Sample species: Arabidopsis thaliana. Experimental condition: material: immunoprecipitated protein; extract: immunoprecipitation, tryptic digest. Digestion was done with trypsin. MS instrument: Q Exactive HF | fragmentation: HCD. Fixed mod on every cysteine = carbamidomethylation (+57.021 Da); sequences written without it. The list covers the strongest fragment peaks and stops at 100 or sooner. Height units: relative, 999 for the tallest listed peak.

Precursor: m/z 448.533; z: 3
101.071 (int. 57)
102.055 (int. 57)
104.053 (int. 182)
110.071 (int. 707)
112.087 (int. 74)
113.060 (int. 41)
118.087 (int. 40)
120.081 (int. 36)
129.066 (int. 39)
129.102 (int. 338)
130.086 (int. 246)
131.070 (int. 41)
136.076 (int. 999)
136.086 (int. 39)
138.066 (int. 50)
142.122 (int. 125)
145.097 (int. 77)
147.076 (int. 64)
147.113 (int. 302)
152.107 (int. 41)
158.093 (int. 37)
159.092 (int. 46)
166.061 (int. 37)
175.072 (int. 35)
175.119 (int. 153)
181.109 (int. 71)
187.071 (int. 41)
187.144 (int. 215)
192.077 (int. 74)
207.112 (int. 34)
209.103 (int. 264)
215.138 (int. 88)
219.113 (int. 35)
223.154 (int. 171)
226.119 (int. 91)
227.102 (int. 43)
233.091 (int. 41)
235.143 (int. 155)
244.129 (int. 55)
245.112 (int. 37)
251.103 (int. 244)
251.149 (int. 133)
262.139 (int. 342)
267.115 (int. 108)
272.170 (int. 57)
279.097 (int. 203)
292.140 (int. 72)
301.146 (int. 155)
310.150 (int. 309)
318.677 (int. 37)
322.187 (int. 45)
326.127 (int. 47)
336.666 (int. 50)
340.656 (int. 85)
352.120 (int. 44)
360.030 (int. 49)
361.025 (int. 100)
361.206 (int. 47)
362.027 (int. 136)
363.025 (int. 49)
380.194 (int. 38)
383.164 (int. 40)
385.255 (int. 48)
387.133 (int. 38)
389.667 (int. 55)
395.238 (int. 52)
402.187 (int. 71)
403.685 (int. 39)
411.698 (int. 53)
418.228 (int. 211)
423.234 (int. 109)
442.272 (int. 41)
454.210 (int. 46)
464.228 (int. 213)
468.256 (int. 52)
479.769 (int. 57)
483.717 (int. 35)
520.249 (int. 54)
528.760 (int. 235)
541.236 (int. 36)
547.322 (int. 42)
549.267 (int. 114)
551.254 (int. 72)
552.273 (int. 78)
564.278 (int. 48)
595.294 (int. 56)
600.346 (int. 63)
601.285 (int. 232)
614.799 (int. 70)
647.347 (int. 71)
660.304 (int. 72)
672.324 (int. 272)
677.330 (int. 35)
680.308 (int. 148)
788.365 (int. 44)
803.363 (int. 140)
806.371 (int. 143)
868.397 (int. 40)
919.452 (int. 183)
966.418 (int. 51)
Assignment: VYDYMAHGTMR 0.99
Chemical formula: C58H86N16O17S2; Monoisotopic mass: 1342.5798 Da; Matched intensity: 32%; Bond coverage: 6 of 10; Neutral mass: 1342.577 Da; Termini: one end was not made by the enzyme; Stretches of unproven order: V1-D3, G8-M10
Annotation: y1 +R = 175.119, y4 +GTM = 464.228, y5 +H = 601.285, y5++ = 301.146, y6 +A = 672.324, y6++ = 336.666, y7 +M = 803.363, y7++ = 402.187, y8 +Y = 966.418, y8++ = 483.717, y1-NH3 = 158.093, y5-H2O++ = 292.140, a2 = 235.143, immonium M = 104.053, immonium H = 110.071, immonium R-NH3 = 112.087, immonium Y = 136.076